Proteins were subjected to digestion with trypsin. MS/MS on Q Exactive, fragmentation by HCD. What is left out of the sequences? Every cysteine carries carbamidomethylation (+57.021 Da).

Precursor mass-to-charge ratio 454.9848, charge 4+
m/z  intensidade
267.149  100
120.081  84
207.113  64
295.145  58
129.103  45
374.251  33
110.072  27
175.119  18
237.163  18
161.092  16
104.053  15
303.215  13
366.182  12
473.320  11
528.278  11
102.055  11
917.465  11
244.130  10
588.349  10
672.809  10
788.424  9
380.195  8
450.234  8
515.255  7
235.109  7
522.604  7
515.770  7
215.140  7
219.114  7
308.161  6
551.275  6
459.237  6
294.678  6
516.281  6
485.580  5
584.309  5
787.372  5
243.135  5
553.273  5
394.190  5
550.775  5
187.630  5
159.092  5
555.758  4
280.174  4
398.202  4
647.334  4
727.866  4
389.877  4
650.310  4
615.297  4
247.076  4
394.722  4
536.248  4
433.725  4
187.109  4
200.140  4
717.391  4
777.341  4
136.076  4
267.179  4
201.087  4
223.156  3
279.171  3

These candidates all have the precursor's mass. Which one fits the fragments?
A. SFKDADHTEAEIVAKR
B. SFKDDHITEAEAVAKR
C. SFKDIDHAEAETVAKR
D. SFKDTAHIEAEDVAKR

D, which is SFKDTAHIEAEDVAKR. Tally of matched b and y ions: 11 for A, 11 for B, 11 for C and 26 for D.

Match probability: 0.99
Ion assignments:
| m/z | ion |
|---|---|
| 102.055 | imm E |
| 110.072 | imm H |
| 120.081 | imm F |
| 175.119 | y1 |
| 187.630 | y3(2+) |
| 200.140 | int. AK |
| 201.087 | int. EA |
| 207.113 | a2 |
| 215.140 | int. IE-28 |
| 235.109 | b2 |
| 237.163 | y4(2+) |
| 243.135 | int. IE |
| 244.130 | int. KD |
| 294.678 | y5(2+) |
| 303.215 | y2 |
| 374.251 | y3 |
| 380.195 | int. HIE |
| 389.877 | y10(3+) |
| 394.190 | b7(2+) |
| 394.722 | y7(2+) |
| 450.234 | y8-18(2+) |
| 459.237 | y8(2+) |
| 473.320 | y4 |
| 485.580 | y13(3+) |
| 515.255 | b9(2+) |
| 528.278 | y14(3+) |
| 550.775 | b10(2+) |
| 551.275 | b10(2+) isotope |
| 584.309 | y10(2+) |
| 588.349 | y5 |
| 615.297 | b11(2+) |
| 650.310 | b6 |
| 672.809 | b12(2+) |
| 717.391 | y6 |
| 727.866 | y13(2+) |
| 787.372 | b7 |
| 788.424 | y7 |
| 917.465 | y8 |